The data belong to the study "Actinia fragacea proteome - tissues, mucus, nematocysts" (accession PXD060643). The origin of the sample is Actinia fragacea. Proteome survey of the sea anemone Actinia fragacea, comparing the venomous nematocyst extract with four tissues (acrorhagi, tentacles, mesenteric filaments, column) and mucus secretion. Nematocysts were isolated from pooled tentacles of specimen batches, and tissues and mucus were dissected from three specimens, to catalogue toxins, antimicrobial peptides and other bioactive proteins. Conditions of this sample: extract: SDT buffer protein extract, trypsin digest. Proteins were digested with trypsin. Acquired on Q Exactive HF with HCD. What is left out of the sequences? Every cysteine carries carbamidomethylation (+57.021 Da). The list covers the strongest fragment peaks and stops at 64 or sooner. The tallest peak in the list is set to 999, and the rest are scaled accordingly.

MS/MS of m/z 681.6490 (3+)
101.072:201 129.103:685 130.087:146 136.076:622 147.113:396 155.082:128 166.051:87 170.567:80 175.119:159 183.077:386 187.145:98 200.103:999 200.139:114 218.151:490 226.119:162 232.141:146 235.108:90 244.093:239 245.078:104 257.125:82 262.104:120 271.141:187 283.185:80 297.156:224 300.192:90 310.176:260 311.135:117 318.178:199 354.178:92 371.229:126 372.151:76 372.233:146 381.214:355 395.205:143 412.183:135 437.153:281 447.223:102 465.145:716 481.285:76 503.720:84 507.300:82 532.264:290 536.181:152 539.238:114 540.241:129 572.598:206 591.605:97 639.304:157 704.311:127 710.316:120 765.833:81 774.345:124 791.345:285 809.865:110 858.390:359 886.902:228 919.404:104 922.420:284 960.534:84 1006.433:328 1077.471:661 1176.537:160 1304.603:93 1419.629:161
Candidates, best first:
* AQAGPAQDQVASQSGDHYGR	99%
Modifications: none
Elemental formula: C83H127N29O32
Calculated monoisotopic mass: 2041.9202 Da
Precursor error: +2.4 ppm
Explained intensity: 59%
Bonds covered: 17 of 19
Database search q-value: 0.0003
From protein: Myophilin-like (LOC116290245, A0A6P8HDH6)
Measured neutral mass: 2041.925 Da
Fragment matches: immonium Q (101.072) | immonium Y (136.076) | internal GP (155.082) | y1+ (175.119) | b2-NH3+ (183.077) | b2+ (200.103) | internal AGP (226.119) | y2+ (232.141) | internal QD (244.093) | internal QAG (257.125) | b3+ (271.141) | internal PAQ (297.156) | b4-NH3+ (311.135) | internal QAGP (354.178) | internal QDQ (372.151) | y3+ (395.205) | internal PAQD (412.183) | y9++ (503.720) | y4+ (532.264) | y10++ (539.238) | internal PAQDQ (540.241) | y17+++ (591.605) | y6+ (704.311) | y13++ (710.316) | y14-NH3++ (765.833) | y14++ (774.345) | y7+ (791.345) | y15++ (809.865) | y16++ (858.390) | y17++ (886.902) | y8+ (919.404) | y18++ (922.420) | y9+ (1006.433) | y10+ (1077.471) | y11+ (1176.537) | y12+ (1304.603) | y13+ (1419.629)